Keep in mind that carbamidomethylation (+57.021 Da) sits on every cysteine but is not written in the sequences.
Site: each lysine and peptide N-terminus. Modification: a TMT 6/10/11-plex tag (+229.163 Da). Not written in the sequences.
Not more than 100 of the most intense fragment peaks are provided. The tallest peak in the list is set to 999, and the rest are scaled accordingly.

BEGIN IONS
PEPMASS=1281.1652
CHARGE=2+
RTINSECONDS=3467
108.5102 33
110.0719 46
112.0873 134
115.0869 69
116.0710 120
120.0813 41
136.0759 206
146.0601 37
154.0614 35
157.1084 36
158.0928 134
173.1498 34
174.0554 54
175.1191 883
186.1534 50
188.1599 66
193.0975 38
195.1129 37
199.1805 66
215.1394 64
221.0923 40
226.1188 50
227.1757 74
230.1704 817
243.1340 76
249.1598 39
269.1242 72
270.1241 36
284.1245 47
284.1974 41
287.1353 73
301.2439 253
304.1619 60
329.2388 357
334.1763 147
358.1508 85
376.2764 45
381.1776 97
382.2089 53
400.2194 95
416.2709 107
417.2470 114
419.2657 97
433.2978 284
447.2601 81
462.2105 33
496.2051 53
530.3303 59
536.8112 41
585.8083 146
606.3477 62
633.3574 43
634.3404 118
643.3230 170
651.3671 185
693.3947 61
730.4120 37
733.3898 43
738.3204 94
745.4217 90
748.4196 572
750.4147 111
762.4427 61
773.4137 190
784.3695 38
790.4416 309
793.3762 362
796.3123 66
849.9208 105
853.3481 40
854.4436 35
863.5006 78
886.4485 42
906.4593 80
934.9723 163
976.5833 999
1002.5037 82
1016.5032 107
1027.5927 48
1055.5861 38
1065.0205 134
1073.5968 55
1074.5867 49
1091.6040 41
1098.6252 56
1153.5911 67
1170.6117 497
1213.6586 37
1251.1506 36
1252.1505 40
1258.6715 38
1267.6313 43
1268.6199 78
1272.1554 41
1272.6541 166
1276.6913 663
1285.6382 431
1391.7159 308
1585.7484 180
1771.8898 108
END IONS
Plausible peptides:
- VSW[+31.9898]RPPADDGGADILGYILER (90%)
Modifications: dioxidation on W3; Theoretical neutral mass: 2560.3125 Da; Mass error: +1.3 ppm; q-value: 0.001; Species: Mus musculus; Precursor neutral mass: 2560.316 Da; Order taken from the database: P5-A7, G10-A12
Explained peaks:
112.0873: Imm-R-NH3
136.0759: Imm-Y
157.1084: y1-H2O
158.0928: y1-NH3
175.1191: y1
193.0975: GY-CO internal
195.1129: PP internal
199.1805: IL-CO internal
215.1394: LE-CO internal
221.0923: GY internal
227.1757: IL internal
230.1704: tag ion
243.1340: LE internal
284.1245: PAD internal
284.1974: ILG internal
287.1353: y2-NH3
301.2439: a1
304.1619: y2
329.2388: b1
334.1763: LGY internal
381.1776: PPAD internal
400.2194: y3-NH3
416.2709: b2
417.2470: y3
447.2601: ILGY internal
462.2105: SW[+31.9898]R internal
496.2051: PPADD internal
530.3303: y4
606.3477: a3
634.3404: b3
693.3947: y5
733.3898: y6-NH3
750.4147: y6
762.4427: a4
773.4137: b4-NH3
784.3695: b13-H2O++
790.4416: b4
793.3762: b13++
849.9208: b14++
863.5006: y7
886.4485: y17++
906.4593: b15++
934.9723: b16++
976.5833: y8
1016.5032: b17++
1027.5927: a7
1055.5861: b7
1065.0205: y19-NH3++
1073.5968: y9-H2O
1074.5867: y9-NH3
1091.6040: y9
1153.5911: b8-NH3
1170.6117: b8
1258.6715: y12-H2O
1267.6313: b9-H2O
1268.6199: b9-NH3
1272.1554: precursor-H2O++
1272.6541: precursor-NH3++
1276.6913: y12
1285.6382: b9
1391.7159: y13
1585.7484: b13
1771.8898: y17

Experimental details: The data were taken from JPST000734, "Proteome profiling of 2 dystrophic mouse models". The sample was prepared from Mus musculus. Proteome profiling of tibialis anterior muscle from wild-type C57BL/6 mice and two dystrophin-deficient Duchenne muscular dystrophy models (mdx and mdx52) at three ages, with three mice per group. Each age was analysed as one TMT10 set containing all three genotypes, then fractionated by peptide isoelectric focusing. Recorded for this sample: strain: C57BL/6 background; material: tibialis anterior muscle; health: mixed: healthy and Duchenne muscular dystrophy models; time: 16 weeks of age; multiplexed genotypes: wild type, mdx, mdx52 (3 mice each); fraction: IEF fraction 32. The peptides come from proteins digested with trypsin. How were the spectra acquired? On Q Exactive, using HCD.